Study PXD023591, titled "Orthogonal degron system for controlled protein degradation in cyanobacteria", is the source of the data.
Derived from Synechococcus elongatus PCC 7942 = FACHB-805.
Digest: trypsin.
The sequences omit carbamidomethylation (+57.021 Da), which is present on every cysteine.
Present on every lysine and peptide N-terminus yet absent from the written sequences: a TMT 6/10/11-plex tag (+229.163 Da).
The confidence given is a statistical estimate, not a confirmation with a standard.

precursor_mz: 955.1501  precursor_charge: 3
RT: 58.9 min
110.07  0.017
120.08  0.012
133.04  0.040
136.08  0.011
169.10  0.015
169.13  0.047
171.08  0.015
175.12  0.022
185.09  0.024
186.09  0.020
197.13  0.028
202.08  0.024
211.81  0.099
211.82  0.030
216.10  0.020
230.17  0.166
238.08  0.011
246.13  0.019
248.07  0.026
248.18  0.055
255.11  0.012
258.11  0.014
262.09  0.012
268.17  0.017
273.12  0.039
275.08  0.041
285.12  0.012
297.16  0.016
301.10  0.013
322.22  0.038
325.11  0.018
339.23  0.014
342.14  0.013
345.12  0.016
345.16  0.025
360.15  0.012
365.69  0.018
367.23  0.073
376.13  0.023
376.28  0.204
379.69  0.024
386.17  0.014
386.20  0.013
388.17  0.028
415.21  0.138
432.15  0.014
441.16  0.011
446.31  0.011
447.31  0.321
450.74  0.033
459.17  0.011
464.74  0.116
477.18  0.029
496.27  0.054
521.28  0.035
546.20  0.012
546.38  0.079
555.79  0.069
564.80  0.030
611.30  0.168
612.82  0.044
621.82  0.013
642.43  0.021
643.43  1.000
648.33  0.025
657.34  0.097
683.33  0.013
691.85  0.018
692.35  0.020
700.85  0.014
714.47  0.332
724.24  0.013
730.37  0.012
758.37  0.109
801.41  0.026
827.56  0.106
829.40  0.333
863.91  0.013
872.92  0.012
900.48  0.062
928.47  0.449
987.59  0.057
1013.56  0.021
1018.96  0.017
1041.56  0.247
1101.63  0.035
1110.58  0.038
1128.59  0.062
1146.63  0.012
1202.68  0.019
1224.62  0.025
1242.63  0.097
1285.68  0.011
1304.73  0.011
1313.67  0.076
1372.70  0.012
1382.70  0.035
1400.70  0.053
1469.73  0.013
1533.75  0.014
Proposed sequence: HEDFAVISNASCTTNCLAPVAK
Conf.: 99%
Modified residues: only the fixed ones | Precursor error: -4.4 ppm | Matched intensity: 90% | Backbone bonds with an ion: 20 of 21
Interpreted peaks: 376.28 y1, 447.31 y2, 546.38 y3, 643.43 y4, 322.22 y4(2+), 714.47 y5, 827.56 y6, 987.59 y7, 1101.63 y8, 1202.68 y9, 367.23 b1, 496.27 b2, 611.30 b3, 758.37 b4, 379.69 b4(2+), 829.40 b5, 415.21 b5(2+), 928.47 b6, 464.74 b6(2+), 1041.56 b7, 521.28 b7(2+), 1128.59 b8, 564.80 b8(2+), 1242.63 b9, 621.82 b9(2+), 1313.67 b10, 657.34 b10(2+), 1400.70 b11, 700.85 b11(2+), 1018.96 b16(2+), 1533.75 y12-NH3, 1110.58 b8-H2O, 555.79 b8-H2O(2+), 1224.62 b9-H2O, 612.82 b9-H2O(2+), 648.33 b10-H2O(2+), 1382.70 b11-H2O, 691.85 b11-H2O(2+), 692.35 b11-NH3(2+), 872.92 b14-H2O(2+), 339.23 a1, 730.37 a4, 801.41 a5, 900.48 a6, 1013.56 a7, 1285.68 a10, 1372.70 a11, 169.10 int. AP, 169.13 int. PV-CO, 186.09 int. NA, 197.13 int. PV, 202.08 int. SN, 216.10 int. TN, 248.07 int. SC, 255.11 int. SNA-H2O, 262.09 int. CT, 268.17 int. APV, 273.12 int. SNA, 275.08 int. NC, 345.16 int. CLA, 360.15 int. SNAS, 376.13 int. TNC, 386.20 int. ISNA, 388.17 int. NCL, 477.18 int. CTTN, 110.07 H immonium, 120.08 F immonium, 133.04 C(cam) immonium, 230.17 intact tag